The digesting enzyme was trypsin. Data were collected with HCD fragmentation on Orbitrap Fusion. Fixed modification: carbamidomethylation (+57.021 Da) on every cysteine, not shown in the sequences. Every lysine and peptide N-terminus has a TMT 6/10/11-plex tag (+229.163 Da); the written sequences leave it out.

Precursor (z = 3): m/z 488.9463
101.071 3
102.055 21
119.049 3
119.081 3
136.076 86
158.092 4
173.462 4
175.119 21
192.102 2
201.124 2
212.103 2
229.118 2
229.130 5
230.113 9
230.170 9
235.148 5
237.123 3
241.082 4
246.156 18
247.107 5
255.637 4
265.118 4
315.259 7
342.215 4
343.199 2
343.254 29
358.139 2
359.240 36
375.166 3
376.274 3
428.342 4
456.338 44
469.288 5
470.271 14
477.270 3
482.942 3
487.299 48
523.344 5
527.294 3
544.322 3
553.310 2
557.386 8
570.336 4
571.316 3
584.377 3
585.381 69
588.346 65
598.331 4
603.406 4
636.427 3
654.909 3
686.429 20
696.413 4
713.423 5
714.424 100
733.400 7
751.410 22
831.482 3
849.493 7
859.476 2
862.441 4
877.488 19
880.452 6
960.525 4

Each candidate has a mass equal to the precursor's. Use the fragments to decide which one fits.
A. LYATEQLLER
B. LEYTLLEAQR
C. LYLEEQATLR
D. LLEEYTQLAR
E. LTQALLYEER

It's D: LLEEYTQLAR. Series b and y, matched ions: 2 for A, 3 for B, 4 for C, 12 for D and 2 for E.

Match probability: 0.99
Peak annotations: 101.071 immonium Q; 102.055 immonium E; 136.076 immonium Y; 158.092 y1-NH3+; 175.119 y1+; 212.103 internal TQ-H2O; 229.130 y2-NH3+; 230.113 internal TQ; 230.170 intact tag; 237.123 internal YT-CO; 246.156 y2+; 247.107 internal YT-H2O; 265.118 internal YT; 315.259 a1+; 342.215 y3-NH3+; 343.199 internal TQL; 343.254 b1+; 359.240 y3+; 428.342 a2+; 456.338 b2+; 469.288 y4-H2O+; 470.271 y4-NH3+; 482.942 p-H2O+++; 487.299 y4+; 557.386 a3+; 570.336 y5-H2O+; 571.316 y5-NH3+; 585.381 b3+; 588.346 y5+; 686.429 a4+; 696.413 b4-H2O+; 714.424 b4+; 733.400 y6-H2O+; 751.410 y6+; 849.493 a5+; 859.476 b5-H2O+; 862.441 y7-H2O+; 877.488 b5+; 880.452 y7+; 960.525 b6-H2O+